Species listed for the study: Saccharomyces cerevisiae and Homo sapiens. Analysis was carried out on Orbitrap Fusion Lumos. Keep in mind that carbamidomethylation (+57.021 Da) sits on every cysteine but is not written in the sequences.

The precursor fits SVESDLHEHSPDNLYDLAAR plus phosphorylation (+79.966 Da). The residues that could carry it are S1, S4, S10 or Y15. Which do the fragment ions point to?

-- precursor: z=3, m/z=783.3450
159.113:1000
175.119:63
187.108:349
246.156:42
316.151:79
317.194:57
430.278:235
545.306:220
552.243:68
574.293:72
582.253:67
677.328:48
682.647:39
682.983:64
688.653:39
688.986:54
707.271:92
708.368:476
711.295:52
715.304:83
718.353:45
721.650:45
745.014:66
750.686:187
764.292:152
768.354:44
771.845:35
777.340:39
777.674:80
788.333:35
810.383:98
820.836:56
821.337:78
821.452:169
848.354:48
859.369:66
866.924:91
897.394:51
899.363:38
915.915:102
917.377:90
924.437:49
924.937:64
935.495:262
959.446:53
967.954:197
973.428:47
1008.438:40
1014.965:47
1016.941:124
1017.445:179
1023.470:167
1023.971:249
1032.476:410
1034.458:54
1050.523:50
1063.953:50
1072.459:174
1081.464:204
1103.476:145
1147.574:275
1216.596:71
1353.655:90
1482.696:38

With the modification on S10 there is a fit to y6 at 708.368, y8 at 935.495 and y10 at 1147.574; with it on Y15 there is not. The ion evidence from y14 2+ at 859.369, y15 2+ at 915.915 and b9 at 1034.458 matches a modified S10 and not a modification on S4. S10, not S1, is consistent with b2 at 187.108, y17 2+ at 1016.941 and y18 2+ at 1081.464. Answer: S10 (SVESDLHEHS[Phospho]PDNLYDLAAR).

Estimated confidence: near certain, 99%
Assigned peaks: 175.119 -> y1, 246.156 -> y2, 317.194 -> y3, 430.278 -> y4, 545.306 -> y5, 708.368 -> y6, 821.452 -> y7, 935.495 -> y8, 1050.523 -> y9, 1147.574 -> y10, 574.293 -> y10 2+, 859.369 -> y14 2+, 915.915 -> y15 2+, 973.428 -> y16 2+, 1016.941 -> y17 2+, 1081.464 -> y18 2+, 187.108 -> b2, 316.151 -> b3, 768.354 -> b7, 897.394 -> b8, 1034.458 -> b9, 707.271 -> b12 2+, 764.292 -> b13 2+, 820.836 -> b14 2+, 1216.596 -> y11-H3PO4, 1353.655 -> y12-H3PO4, 677.328 -> y12-H3PO4 2+, 1482.696 -> y13-H3PO4, 810.383 -> y14-H3PO4 2+, 866.924 -> y15-H3PO4 2+, 924.437 -> y16-H3PO4 2+, 967.954 -> y17-H3PO4 2+, 1008.438 -> y17-NH3 2+, 1072.459 -> y18-H2O 2+, 1103.476 -> b10-H3PO4, 552.243 -> b10-H3PO4 2+, 715.304 -> b13-H3PO4 2+, 771.845 -> b14-H3PO4 2+, 159.113 -> a2, 750.686 -> parent-H3PO4 3+, 777.340 -> parent-H2O 3+, 777.674 -> parent-NH3 3+, 821.337 -> b14 2+ M+1, 924.937 -> y16-H3PO4 2+ M+1, 1017.445 -> y17 2+ M+1